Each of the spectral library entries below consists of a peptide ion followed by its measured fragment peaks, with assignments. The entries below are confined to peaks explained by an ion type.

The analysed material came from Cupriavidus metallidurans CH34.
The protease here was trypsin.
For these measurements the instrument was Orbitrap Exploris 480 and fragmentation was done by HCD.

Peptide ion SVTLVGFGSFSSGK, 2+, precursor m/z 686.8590
147.11	28	y1
159.11	68	a2
187.11	59	b2
270.14	76	b3-H2O
288.16	55	b3
291.17	23	y3
378.20	28	y4
669.32	47	y7
873.40	100	y9
972.48	46	y10
Conf.: confident

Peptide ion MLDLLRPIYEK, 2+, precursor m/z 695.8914
147.11	39	y1
201.12	6	LD-CO internal
211.14	5	PI internal
217.14	100	a2
229.12	5	LD internal
245.13	18	b2
258.14	21	y2-H2O
276.16	14	y2
342.20	4	LDL internal
360.16	36	b3
439.22	15	y3
473.24	7	b4
516.32	7	y8²⁺
573.83	6	y9²⁺
630.37	9	y10²⁺
649.35	11	y5
742.43	14	b6
788.43	4	y6-NH3
805.46	15	y6
918.54	19	y7
924.57	18	a8
952.57	18	b8
1031.62	22	y8
1087.63	18	a9
1115.63	17	b9
1128.64	7	y9-H2O
1129.63	9	y9-NH3
1146.65	68	y9
1216.67	19	a10
1244.67	19	b10
1259.73	19	y10
Conf.: confident

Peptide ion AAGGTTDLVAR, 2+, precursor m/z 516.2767
115.09	91	a2
129.07	6	AG internal
143.08	59	b2
175.12	33	y1
186.09	7	AGG internal
200.10	8	b3
345.22	22	y3
407.72	13	y8-H2O²⁺
436.24	9	y9-H2O²⁺
458.31	44	y4
573.34	35	y5
674.38	46	y6
775.43	17	y7
832.45	23	y8
871.46	17	y9-H2O
889.47	100	y9
960.51	9	y10
Conf.: confident

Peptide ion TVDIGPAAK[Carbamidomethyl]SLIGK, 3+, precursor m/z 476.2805
155.08	6	GP internal
169.10	4	PA internal
173.13	100	a2
183.11	2	b2-H2O
186.12	6	y2-H2O
187.11	2	y2-NH3
201.12	48	b2
204.13	20	y2
215.10	2	VD internal
226.12	5	GPA internal
229.12	6	DI internal
240.13	3	PAA internal
286.14	2	DIG internal
297.16	2	GPAA internal
316.15	6	b3
317.22	4	y3
422.77	1	y8²⁺
425.25	2	PAAK[Carbamidomethyl] internal
471.29	15	y9²⁺
499.80	24	y10²⁺
517.33	5	y5
556.34	2	y11²⁺
613.86	2	y12²⁺
614.36	2	y12²⁺+i
625.37	2	PAAK[Carbamidomethyl]SL internal
702.45	6	y6
773.49	8	y7
844.52	9	y8
941.58	6	y9
998.60	11	y10
Conf.: fairly confident

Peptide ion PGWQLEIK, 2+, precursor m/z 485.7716
102.05	22	immonium E
127.09	40	a2
129.10	81	y1-H2O
130.09	62	y1-NH3
147.11	100	y1
155.08	56	b2
159.09	95	immonium W
215.14	11	LE-CO internal
242.15	12	QL internal
243.13	15	LE internal
244.11	21	GW internal
260.20	62	y2
315.14	19	WQ internal
341.16	26	b3
371.23	17	y3-H2O
372.16	38	GWQ internal
389.24	16	y3
469.22	55	b4
502.32	32	y4
554.31	10	a5
582.30	21	b5
613.36	18	y5-NH3
630.38	19	y5
711.35	27	b6
816.46	30	y6
873.48	94	y7
Conf.: confident